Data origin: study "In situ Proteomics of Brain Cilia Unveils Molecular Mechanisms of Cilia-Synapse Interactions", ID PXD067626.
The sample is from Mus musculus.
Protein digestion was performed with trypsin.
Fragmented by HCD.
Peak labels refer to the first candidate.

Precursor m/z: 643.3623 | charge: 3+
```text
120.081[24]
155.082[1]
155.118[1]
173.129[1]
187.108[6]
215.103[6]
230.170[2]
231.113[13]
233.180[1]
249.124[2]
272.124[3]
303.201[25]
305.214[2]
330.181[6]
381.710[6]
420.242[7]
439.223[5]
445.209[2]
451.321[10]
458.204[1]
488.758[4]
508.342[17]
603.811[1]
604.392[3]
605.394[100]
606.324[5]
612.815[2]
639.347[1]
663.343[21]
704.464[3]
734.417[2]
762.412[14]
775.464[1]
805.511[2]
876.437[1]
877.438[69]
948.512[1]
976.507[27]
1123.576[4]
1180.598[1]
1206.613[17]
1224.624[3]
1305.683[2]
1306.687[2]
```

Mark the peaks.
451.321 y1, 508.342 y2, 605.394 y3, 303.201 y3^2, 704.464 y4, 805.511 y5, 420.242 b1, 606.324 b2, 663.343 b3, 762.412 b4, 877.438 b5, 976.507 b6, 1123.576 b7, 1224.624 b8, 1206.613 b8-H2O, 1305.683 b9-H2O, 734.417 a4, 948.512 a6, 155.082 internal PG, 187.108 internal VD-CO, 215.103 internal VD, 231.113 internal FT-H2O, 249.124 internal FT, 272.124 internal GVD, 458.204 internal WGVD, 120.081 imm F, 305.214 whole tag, 1306.687 b9-H2O M+1

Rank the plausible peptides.
(+304.21)-DWGVDVFTVPGK(+304.21), 0.99

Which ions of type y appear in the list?
y1, y2, y3, y4 and y5.

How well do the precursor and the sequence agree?
The m/z calculates to 643.3640, so the error is -2.6 ppm.

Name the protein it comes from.
Bifunctional ligase/repressor BirA (birA, P06709, Escherichia coli), residues 45 to 56.

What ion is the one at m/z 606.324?
At m/z 606.324 the ion is b2, which denotes the first 2 residues (DW), charge 1+.